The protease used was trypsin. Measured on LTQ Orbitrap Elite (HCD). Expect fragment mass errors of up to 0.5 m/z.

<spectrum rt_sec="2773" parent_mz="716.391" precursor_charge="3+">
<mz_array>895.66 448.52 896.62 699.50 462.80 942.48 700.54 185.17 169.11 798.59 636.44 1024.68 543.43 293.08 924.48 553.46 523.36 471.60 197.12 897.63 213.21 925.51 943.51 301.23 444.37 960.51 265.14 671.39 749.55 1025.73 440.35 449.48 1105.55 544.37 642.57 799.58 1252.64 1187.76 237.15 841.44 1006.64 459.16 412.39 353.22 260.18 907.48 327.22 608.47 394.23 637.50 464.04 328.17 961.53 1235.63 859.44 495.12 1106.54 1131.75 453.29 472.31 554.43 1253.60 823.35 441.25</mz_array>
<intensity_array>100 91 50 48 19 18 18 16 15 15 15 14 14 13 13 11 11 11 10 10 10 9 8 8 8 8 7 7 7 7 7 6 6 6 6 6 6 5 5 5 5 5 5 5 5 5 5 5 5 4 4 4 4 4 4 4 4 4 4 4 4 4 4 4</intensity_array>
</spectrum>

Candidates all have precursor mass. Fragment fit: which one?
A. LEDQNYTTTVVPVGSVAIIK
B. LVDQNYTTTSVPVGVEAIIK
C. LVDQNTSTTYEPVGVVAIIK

C; LVDQNTSTTYEPVGVVAIIK.

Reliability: very high, 99%
Explained peaks:
- y2 +IK, 260.18
- y4 +AI, 444.37
- y5 +V, 543.43
- y6 +V, 642.57
- y7 +G, 699.50
- y8 +V, 798.59
- y9 +P, 895.66
- y9(2+), 448.52
- y10 +E, 1024.68
- y11 +Y, 1187.76
- b2 +LV, 213.21
- b6, 671.39
- b8 +ST, 859.44
- b9 +T, 960.51
- b11 +YE, 1252.64
- y10-H2O, 1006.64
- b8-H2O, 841.44
- b9-H2O, 942.48
- b10-H2O, 1105.55
- b10-H2O(2+), 553.46
- a2, 185.17
- y5 isotope, 544.37
- y7 isotope, 700.54
- y8 isotope, 799.58
- y9 isotope, 896.62
- b9 isotope, 961.53
- y10 isotope, 1025.73
- b11 isotope, 1253.60